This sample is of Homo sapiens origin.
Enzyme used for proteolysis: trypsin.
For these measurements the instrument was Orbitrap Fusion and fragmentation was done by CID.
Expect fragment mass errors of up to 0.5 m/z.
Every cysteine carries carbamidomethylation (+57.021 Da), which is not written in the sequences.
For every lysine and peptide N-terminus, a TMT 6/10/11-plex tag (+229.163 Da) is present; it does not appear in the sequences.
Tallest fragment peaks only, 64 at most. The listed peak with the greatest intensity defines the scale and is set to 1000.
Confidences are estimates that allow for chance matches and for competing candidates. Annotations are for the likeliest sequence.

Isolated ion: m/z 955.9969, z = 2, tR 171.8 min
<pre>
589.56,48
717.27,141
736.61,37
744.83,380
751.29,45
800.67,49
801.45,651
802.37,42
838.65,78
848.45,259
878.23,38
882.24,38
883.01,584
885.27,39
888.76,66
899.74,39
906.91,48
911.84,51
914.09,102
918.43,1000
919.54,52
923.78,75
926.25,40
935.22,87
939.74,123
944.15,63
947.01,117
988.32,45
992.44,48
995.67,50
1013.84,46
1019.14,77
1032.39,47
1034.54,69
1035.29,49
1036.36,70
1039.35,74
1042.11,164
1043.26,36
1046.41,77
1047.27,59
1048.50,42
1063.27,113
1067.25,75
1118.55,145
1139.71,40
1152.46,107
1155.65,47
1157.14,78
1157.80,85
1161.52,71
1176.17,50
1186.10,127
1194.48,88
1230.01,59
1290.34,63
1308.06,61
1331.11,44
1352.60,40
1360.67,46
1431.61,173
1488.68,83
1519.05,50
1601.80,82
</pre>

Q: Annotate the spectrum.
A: y_11 (1063.27), y_12 +M (1194.48), b_4 (717.27), b_5 +M (848.45), b_7 +PS (1032.39), b_8 +E (1161.52), b_10 +QA (1360.67), b_11 +A (1431.61), b_12 +G (1488.68), b_13 +L (1601.80), y_11-NH3 (1046.41), parent-H2O++ (947.01), y_11-NH3 iso1 (1047.27)

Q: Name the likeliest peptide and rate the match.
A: VFLQMPSEQAAGLYAG
How sure: very strong, 99%

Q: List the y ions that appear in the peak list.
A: y11 and y12.

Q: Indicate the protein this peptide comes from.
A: Collagen alpha-1(VIII) chain (COL8A1, P27658), residues 714 to 729.